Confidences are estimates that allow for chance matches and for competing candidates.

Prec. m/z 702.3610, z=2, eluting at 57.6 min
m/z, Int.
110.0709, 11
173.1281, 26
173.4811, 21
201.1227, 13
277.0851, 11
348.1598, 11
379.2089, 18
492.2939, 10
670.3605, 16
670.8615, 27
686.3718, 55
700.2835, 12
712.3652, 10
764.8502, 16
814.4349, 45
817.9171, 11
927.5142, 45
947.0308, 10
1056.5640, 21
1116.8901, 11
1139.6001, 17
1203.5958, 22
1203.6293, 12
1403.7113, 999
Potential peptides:
- SLM[+15.9949]ELQGHIGRF [99%]
PTMs: oxidation on M3
Elemental formula: C61H98N18O18S
Calculated mass: 1402.7027 Da
Backbone bonds with an ion: 7 of 11
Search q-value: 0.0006
Species: Homo sapiens
Fragment annotation:
ion	m/z
immonium H	110.07
a2	173.13
b2	201.12
b3	348.16
y3	379.21
y4	492.29
p-CH4SO 2+	670.36
y6	686.37
y7	814.43
y8	927.51
y9	1056.56
y10-CH4SO	1139.60
y10	1203.60
p	1403.71

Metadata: Organism: Homo sapiens. Recorded for this sample: run type: fraction series; strain: SK-N-MC expressing HLA-A*02:01; material: cells; health: Ewing sarcoma; treatment: untreated; extract: HLA class I peptides (bb7.2 immunoprecipitation); fraction: 7. Prep note: protease digestion skipped. Instrument of acquisition: Orbitrap Fusion.